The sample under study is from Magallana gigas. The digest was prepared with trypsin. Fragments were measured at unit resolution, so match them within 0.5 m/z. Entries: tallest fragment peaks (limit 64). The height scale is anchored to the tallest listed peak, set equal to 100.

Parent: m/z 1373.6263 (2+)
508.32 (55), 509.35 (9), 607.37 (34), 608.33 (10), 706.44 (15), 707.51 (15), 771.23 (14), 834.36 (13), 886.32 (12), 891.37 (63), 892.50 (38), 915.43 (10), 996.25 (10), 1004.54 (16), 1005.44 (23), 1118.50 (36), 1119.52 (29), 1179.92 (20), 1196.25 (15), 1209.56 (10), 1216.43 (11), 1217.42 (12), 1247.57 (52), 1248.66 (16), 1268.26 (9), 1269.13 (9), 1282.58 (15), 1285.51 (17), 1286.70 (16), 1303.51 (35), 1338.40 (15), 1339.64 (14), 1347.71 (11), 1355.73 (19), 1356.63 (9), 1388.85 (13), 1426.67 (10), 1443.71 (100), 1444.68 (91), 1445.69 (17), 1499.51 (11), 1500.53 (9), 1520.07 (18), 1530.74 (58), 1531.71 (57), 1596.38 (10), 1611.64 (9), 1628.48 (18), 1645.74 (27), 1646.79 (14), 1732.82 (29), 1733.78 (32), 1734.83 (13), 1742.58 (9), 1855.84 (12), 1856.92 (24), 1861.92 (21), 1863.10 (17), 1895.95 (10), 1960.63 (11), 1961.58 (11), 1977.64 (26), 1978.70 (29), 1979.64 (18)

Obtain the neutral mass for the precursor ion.
Multiplying (m/z − 1.00728) by 2 gives a neutral mass of 2745.238 Da.

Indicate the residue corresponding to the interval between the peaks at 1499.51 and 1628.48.
Gap: 128.97 | Match: glutamate (E) | Residue mass: 129.04

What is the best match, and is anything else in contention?
FDFC(+57.02)TVDESDSPVENLGQVVFGER (confidence 0.90)

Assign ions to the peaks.
y4: 508.32
y5: 607.37
y6: 706.44
y7: 834.36
y8: 891.37
y9: 1004.54
y10: 1118.50
y11: 1247.57
y13: 1443.71
y14: 1530.74
y15: 1645.74
y16: 1732.82
y17: 1861.92
b10: 1216.43
b11: 1303.51
b13: 1499.51
b14: 1628.48
b15: 1742.58
b16: 1855.84
y13-NH3: 1426.67
b8-H2O: 996.25
b11-H2O: 1285.51
y4 M+1: 509.35
y5 M+1: 608.33
y8 M+1: 892.50
y10 M+1: 1119.52
y11 M+1: 1248.66
b11-H2O M+1: 1286.70
y13 M+1: 1444.68
b13 M+1: 1500.53
y14 M+1: 1531.71
y15 M+1: 1646.79
y16 M+1: 1733.78
y17 M+1: 1863.10

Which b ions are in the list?
b10, b11, b13, b14, b15 and b16.

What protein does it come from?
Transmembrane 9 superfamily member (CGI_10008014, K1P7L5), residues 62 to 85 (other genes whose proteins hold it: 1).

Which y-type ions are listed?
y4, y5, y6, y7, y8, y9, y10, y11, y13, y14, y15, y16 and y17.